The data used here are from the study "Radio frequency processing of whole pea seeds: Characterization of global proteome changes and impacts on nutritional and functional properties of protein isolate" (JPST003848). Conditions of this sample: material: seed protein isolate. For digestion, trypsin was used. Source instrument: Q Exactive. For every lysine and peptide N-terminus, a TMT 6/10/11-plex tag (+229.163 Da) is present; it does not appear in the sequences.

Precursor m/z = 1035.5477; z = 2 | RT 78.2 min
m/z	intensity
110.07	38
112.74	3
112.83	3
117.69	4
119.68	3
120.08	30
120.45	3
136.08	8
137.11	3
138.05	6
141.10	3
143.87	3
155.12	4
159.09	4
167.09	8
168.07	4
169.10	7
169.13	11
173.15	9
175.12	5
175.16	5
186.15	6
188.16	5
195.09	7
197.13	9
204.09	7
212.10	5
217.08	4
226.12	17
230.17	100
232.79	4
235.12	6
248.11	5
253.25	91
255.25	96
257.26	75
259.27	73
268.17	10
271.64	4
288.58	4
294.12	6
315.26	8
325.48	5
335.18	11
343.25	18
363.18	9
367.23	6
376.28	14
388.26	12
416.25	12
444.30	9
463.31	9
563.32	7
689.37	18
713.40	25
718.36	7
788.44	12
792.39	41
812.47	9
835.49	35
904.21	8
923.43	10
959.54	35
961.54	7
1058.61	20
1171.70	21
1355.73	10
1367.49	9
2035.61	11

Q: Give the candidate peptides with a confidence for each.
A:
  WFNDMVNVPFQSK, near certain

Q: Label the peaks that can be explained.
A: F immonium 120.08, W immonium 159.09, whole tag 230.17, y1+ 376.28, a1+ 388.26, b1+ 416.25, y2+ 463.31, b2+ 563.32, b4+ 792.39, y5+ 835.49, b5+ 923.43

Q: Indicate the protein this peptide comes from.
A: Nucleobase-ascorbate transporter 6 (KIW84_041799, A0A9D4X9K3, Pisum sativum), residues 464 to 476.

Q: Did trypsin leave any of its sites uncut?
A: The peptide contains none.

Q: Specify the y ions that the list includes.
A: y1, y2 and y5.

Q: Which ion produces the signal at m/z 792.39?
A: That's b4+ at m/z 792.39, in other words the first 4 residues (WFND), charge 1+.